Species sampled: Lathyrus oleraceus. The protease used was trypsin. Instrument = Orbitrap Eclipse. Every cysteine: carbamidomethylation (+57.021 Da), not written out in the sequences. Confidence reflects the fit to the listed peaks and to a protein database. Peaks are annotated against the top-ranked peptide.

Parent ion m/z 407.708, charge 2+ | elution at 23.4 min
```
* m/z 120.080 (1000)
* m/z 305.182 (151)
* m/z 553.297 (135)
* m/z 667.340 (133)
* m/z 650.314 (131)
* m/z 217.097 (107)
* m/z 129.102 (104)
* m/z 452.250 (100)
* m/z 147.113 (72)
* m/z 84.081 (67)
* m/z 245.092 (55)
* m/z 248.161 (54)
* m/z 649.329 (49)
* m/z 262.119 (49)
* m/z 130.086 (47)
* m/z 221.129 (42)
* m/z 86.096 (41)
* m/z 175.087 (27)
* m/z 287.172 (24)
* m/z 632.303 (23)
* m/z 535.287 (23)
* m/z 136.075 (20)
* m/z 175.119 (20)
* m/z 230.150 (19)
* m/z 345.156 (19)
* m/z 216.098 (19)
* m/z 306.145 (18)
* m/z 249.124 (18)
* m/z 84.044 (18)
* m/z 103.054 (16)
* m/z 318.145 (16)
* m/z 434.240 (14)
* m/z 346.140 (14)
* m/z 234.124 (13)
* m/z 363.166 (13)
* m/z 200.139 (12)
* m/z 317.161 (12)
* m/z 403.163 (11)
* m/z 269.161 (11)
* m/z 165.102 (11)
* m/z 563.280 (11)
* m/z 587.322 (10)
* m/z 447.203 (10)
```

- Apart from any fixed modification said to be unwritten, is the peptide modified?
  No, none to report.

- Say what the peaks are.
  [(147.11, "y1"), (248.16, "y2"), (305.18, "y3"), (452.25, "y4"), (553.30, "y5"), (667.34, "y6"), (262.12, "b2"), (363.17, "b3"), (129.10, "y1-18"), (130.09, "y1-17"), (230.15, "y2-18"), (287.17, "y3-18"), (434.24, "y4-18"), (535.29, "y5-18"), (649.33, "y6-18"), (650.31, "y6-17"), (245.09, "b2-17"), (345.16, "b3-18"), (346.14, "b3-17"), (234.12, "a2"), (216.10, "int. NT"), (221.13, "int. TF-28"), (249.12, "int. TF"), (306.15, "int. TFG"), (84.08, "immonium K-17"), (120.08, "immonium F")]

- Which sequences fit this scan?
  FNTFGTK
Match confidence: 99%
Other possibilities: none

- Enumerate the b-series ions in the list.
  b2 and b3.